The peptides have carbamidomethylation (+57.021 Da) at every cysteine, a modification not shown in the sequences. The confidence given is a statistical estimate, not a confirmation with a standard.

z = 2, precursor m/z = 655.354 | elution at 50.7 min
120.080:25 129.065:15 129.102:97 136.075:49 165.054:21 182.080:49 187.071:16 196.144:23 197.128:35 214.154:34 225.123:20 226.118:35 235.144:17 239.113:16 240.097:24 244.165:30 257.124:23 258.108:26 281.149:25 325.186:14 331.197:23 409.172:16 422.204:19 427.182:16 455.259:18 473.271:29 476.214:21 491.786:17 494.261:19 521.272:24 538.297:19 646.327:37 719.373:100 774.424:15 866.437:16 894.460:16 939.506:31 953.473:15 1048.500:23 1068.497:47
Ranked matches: no peptide assigned
Measured neutral mass: 1308.693 Da

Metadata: The sample derives from Homo sapiens. The peptides come from proteins digested with chymotrypsin. MS instrument: Orbitrap Eclipse | fragmentation: HCD.